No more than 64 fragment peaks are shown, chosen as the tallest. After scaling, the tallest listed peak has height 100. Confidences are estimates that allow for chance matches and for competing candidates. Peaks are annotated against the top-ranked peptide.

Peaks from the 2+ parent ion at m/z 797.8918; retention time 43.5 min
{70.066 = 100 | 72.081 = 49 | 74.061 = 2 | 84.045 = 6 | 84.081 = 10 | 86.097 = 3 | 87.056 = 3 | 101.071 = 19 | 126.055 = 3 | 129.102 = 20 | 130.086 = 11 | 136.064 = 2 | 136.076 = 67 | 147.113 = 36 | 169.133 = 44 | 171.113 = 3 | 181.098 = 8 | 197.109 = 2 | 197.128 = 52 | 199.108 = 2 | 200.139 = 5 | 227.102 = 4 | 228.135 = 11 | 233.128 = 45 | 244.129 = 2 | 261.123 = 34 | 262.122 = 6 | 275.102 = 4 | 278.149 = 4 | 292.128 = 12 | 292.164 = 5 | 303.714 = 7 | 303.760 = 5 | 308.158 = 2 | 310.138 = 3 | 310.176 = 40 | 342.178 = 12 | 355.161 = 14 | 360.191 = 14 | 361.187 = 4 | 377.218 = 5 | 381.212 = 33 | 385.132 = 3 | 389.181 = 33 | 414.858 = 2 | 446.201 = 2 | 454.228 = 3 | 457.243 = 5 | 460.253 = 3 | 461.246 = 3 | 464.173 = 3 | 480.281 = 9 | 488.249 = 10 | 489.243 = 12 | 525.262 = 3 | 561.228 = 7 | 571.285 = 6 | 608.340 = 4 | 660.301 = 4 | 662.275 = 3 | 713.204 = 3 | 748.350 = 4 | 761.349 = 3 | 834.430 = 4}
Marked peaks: imm. P at 70.066, imm. V at 72.081, imm. T at 74.061, imm. E-H2O at 84.045, imm. K-NH3 at 84.081, imm. Q at 101.071, y1-H2O at 129.102, y1-NH3 at 130.086, imm. Y at 136.076, y1 at 147.113, a2 at 169.133, internal VA at 171.113, internal TP-H2O at 181.098, b2 at 197.128, internal TP at 199.108, internal QV-CO at 200.139, internal PE at 227.102, internal QV at 228.135, internal PY-CO at 233.128, internal PY at 261.123, internal YQ at 292.128, y2-H2O at 292.164, y2 at 310.176, b3-H2O at 342.178, internal PEQ at 355.161, b3 at 360.191, y3 at 381.212, internal PYQ at 389.181, internal PYQG at 446.201, internal PEQV at 454.228, a4 at 460.253, y4 at 480.281, b4 at 488.249, internal PEQVA at 525.262, internal PYQGD at 561.228, y5 at 608.340, b6 at 660.301, internal PYQGDT at 662.275, y13++ at 748.350, b7 at 761.349, y7 at 834.430
Best candidate: VPYQGDTPEQVAYK (99%)
Modified residues: none | Precursor mass error: +1.0 ppm | Intensity explained: 89% | Observed mass: 1593.769 Da

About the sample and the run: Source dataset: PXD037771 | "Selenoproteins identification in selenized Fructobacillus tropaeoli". Sample organism: Fructobacillus tropaeoli. Experimental condition: strain: CRL 2034; material: cell-free extract; medium: MRSf; time: 24 h growth; extract: size-exclusion chromatography selenium peak fraction, trypsin digest. The proteins were cleaved with trypsin. Acquisition details: instrument Q Exactive HF, fragmentation HCD.